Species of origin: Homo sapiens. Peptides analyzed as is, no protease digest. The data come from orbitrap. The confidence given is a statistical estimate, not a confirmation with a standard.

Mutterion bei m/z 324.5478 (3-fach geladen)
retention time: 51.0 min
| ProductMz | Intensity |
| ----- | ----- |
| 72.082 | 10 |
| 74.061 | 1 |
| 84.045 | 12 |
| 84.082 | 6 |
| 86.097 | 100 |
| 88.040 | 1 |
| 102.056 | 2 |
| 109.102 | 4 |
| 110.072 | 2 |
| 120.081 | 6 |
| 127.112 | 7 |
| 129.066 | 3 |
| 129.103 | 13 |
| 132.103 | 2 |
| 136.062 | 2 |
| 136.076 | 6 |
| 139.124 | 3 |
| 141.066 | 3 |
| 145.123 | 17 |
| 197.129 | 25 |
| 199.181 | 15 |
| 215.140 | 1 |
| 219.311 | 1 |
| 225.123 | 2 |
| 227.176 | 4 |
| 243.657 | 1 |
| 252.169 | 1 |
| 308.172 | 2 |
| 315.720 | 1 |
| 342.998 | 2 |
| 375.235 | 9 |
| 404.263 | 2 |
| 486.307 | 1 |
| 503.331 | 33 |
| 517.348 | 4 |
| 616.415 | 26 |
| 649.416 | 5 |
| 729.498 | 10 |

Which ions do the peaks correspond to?
m/z 72.08: imm(V)
m/z 74.06: imm(T)
m/z 84.05: imm(E-H2O)
m/z 84.08: imm(K-NH3)
m/z 86.10: imm(L/I)
m/z 102.06: a1
m/z 199.18: int. LL-CO
m/z 215.14: a2
m/z 225.12: b2-H2O
m/z 227.18: int. LL
m/z 243.66: y4-NH3^2
m/z 252.17: y4^2
m/z 375.24: y3
m/z 486.31: y4-NH3
m/z 503.33: y4
m/z 616.42: y5
m/z 729.50: y6

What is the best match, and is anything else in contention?
ELLLKRTV
Probability correct: 0.99